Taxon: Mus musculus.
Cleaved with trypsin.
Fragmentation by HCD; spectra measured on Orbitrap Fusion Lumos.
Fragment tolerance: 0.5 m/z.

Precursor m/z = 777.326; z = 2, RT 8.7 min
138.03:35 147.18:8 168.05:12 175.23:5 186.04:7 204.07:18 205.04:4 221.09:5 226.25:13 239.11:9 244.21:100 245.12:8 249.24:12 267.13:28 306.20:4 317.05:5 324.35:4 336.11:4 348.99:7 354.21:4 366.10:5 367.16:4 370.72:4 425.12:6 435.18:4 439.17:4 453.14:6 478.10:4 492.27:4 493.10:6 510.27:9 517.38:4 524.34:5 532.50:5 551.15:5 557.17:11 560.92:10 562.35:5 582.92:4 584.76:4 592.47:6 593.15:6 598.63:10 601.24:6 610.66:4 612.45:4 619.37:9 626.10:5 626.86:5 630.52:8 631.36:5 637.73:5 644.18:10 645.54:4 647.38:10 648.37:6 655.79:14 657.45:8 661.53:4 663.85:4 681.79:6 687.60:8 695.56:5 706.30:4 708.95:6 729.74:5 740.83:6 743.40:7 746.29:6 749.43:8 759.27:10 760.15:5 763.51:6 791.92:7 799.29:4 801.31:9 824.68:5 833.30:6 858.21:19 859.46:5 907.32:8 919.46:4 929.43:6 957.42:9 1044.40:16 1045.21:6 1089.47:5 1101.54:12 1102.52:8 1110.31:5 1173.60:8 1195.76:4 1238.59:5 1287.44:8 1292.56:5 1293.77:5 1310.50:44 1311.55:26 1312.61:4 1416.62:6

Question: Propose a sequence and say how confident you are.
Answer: HESVGHEGQCMDPK
Confidence: 99%

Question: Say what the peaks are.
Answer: {"y1": 147.18, "y2-18": 226.25, "a2": 239.11, "y2": 244.21, "b2-18": 249.24, "b2": 267.13, "b3-18": 336.11, "b3": 354.21, "b4-18": 435.18, "b5-18": 492.27, "b5": 510.27, "a6": 619.37, "y12^2": 644.18, "b6": 647.38, "b6 iso1": 648.37, "b12^2": 655.79, "b8": 833.30, "y8": 907.32, "y9": 1044.40, "y9 iso1": 1045.21, "y10": 1101.54, "y10 iso1": 1102.52, "y12": 1287.44, "b12-18": 1292.56, "b12": 1310.50, "b12 iso1": 1311.55, "y13": 1416.62}